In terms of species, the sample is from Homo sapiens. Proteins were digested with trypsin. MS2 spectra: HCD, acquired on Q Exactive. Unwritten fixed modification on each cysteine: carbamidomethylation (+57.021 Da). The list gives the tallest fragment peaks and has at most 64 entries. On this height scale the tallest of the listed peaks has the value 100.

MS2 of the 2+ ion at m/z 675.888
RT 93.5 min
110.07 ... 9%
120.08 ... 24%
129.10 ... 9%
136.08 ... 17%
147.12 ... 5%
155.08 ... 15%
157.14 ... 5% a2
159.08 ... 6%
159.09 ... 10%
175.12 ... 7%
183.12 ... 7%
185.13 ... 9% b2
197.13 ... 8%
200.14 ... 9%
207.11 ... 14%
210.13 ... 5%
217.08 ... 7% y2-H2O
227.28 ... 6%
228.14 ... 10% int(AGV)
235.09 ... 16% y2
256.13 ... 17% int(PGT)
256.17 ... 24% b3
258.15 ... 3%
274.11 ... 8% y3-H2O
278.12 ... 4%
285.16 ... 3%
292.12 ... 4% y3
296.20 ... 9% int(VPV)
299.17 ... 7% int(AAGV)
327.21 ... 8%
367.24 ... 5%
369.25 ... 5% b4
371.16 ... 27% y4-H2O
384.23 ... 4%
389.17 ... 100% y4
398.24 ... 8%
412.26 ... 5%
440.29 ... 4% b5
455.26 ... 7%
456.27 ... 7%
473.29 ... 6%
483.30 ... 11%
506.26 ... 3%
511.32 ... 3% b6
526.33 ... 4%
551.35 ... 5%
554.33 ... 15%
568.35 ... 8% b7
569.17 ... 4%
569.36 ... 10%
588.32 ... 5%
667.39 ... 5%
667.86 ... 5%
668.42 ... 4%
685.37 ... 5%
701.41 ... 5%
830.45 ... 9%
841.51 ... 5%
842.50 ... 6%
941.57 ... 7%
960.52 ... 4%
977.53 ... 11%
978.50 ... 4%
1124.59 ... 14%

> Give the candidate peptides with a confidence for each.
AIAIAAGVPVVPGTD (prob. 0.99)

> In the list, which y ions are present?
y2, y3 and y4.

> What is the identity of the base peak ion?
m/z 389.17 is labelled y4, which refers to the last 4 residues (PGTD), charge 1+.

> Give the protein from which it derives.
Pyruvate carboxylase, mitochondrial (PC, P11498), residues 157 to 171.

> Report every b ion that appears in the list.
b2, b3, b4, b5, b6 and b7.